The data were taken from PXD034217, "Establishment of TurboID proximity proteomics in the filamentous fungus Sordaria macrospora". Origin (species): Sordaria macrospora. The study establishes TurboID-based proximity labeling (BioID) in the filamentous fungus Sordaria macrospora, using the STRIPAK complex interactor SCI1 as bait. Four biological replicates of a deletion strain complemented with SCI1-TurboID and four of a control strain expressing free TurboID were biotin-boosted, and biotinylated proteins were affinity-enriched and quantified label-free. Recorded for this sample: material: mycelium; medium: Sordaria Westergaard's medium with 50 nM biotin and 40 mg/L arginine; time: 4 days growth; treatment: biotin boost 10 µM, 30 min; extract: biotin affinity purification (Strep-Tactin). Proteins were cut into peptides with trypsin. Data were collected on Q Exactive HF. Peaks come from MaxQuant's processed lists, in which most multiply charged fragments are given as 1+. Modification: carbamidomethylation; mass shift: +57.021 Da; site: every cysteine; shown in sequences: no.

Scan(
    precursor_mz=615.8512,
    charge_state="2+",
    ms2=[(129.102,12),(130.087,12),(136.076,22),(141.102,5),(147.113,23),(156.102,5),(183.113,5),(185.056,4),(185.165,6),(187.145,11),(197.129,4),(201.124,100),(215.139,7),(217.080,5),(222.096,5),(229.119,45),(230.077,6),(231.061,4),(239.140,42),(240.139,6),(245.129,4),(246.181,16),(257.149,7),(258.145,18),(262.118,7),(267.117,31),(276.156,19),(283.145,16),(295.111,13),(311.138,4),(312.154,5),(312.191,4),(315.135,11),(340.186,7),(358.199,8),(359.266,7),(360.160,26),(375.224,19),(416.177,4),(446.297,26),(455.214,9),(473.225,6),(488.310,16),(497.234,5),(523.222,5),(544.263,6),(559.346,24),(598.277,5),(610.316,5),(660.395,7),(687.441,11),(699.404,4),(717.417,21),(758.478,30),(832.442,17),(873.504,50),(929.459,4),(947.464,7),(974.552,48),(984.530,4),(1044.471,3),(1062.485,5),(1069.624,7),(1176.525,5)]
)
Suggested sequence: [+42.0106]-TLTDAQISIVK (confidence 0.99)
Modified residues: acetylation on the N-terminus
Molecular formula: C54H95N13O19
Calculated monoisotopic mass: 1229.6867 Da
Error: +0.9 ppm
Organism: Sordaria macrospora
Order not fixed by the main ion series: T1-L2, Q6-I7
Peaks accounted for:
147.113 → y1 +K
246.181 → y2 +V
359.266 → y3 +I
446.297 → y4 +S
687.441 → y6 +QI
758.478 → y7 +A
873.504 → y8 +D
974.552 → y9 +T
257.149 → b2 +[+42.0106]-TL
358.199 → b3 +T
473.225 → b4 +D
544.263 → b5 +A
129.102 → y1-H2O
130.087 → y1-NH3
1069.624 → y10-H2O
239.140 → b2-H2O
340.186 → b3-H2O
455.214 → b4-H2O
416.177 → internal TDAQ